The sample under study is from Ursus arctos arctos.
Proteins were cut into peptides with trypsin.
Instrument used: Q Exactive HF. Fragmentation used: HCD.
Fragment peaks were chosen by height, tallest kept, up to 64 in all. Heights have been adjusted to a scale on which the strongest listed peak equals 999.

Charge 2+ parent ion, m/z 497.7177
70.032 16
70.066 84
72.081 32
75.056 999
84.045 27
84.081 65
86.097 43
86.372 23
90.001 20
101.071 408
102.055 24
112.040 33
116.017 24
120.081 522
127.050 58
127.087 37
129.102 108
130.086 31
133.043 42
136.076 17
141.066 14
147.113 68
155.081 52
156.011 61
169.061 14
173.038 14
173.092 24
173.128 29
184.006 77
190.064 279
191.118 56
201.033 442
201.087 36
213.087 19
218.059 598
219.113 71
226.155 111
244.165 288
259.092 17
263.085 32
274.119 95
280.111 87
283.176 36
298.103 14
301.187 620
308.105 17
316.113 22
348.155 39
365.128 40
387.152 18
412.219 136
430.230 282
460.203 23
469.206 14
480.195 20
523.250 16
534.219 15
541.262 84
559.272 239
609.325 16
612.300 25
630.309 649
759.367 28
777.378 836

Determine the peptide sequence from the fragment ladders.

Precursor m/z 497.7177, charge 2+, neutral mass 993.421 Da.

Reading from the C-terminal end, the y series starts at water plus a proton (19.018):
y1 147.113: +128.095 = K
y2 244.165: +97.052 = P
y3 301.187: +57.022 = G
y4 430.230: +129.043 = E
y5 559.272: +129.042 = E
y6 630.309: +71.037 = A
y7 777.378: +147.069 = F
End of the y ladder to MH+: 217.05 = maybe C(+57.02) + G; order not shown

b-ion series, N-terminus onward, starting at 1.007 (a proton):
b2 218.059: +217.052 = maybe C(+57.02) + G; order not shown
b3 365.128: +147.069 = F

Sequence with mass gaps: [217.052]FAEEGPK.

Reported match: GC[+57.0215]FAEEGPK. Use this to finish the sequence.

217.052: GC[+57.0215], 217.052 by calculation
Whole peptide: calculated 993.423 Da, measured 993.421.

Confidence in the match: 99%
Annotated peaks: 70.07 [immonium P], 84.05 [immonium E-H2O], 84.08 [immonium K-NH3], 102.06 [immonium E], 120.08 [immonium F], 127.09 [internal GP-CO], 129.10 [y1-H2O], 130.09 [y1-NH3], 133.04 [immonium C(cam)], 147.11 [y1], 155.08 [internal GP], 173.09 [internal AE-CO], 190.06 [a2], 191.12 [internal FA-CO], 201.09 [internal AE], 218.06 [b2], 219.11 [internal FA], 226.16 [y2-H2O], 244.17 [y2], 259.09 [internal EE], 280.11 [internal C[+57.0215]F-CO], 283.18 [y3-H2O], 298.10 [internal EEG-H2O], 301.19 [y3], 308.11 [internal C[+57.0215]F], 316.11 [internal EEG], 348.16 [internal FAE], 365.13 [b3], 387.15 [internal AEEG], 412.22 [y4-H2O], 430.23 [y4], 460.20 [y8-H2O++], 469.21 [y8++], 541.26 [y5-H2O], 559.27 [y5], 612.30 [y6-H2O], 630.31 [y6], 759.37 [y7-H2O], 777.38 [y7]